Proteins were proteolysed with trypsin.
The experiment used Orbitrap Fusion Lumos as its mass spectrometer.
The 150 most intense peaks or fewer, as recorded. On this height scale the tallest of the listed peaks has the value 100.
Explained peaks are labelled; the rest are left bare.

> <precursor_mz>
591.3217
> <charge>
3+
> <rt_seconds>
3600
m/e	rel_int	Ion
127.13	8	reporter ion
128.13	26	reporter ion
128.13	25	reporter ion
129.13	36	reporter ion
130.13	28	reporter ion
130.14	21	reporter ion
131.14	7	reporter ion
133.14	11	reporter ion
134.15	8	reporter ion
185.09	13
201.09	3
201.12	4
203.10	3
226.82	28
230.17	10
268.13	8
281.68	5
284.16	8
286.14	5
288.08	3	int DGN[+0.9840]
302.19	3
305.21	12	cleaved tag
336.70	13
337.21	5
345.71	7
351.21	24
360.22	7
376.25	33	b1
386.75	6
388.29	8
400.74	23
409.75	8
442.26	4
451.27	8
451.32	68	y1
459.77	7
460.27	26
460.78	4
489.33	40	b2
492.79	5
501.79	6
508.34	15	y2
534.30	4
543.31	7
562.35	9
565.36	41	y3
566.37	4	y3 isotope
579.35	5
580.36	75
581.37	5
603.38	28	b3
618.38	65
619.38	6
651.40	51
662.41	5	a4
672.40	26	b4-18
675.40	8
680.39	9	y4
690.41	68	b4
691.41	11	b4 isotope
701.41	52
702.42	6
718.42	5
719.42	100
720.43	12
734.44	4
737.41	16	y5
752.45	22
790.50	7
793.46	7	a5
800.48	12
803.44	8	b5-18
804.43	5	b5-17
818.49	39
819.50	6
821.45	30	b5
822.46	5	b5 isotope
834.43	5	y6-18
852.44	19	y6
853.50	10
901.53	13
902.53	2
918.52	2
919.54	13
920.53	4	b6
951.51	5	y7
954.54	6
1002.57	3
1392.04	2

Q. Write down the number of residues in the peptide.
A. A total of 12 residues.

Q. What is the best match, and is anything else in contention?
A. [+304.2071]-ALNSMVDGN[+0.9840]GGK[+304.2071]
Certainty: 99%

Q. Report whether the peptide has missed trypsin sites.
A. No.

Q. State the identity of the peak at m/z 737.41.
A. The signal at m/z 737.41 corresponds to y5, namely the last 5 residues (GNGGK), charge 1+.

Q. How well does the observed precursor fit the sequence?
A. Expected m/z 591.3217; deviation +0.1 ppm.

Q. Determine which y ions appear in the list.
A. y1, y2, y3, y4, y5, y6 and y7.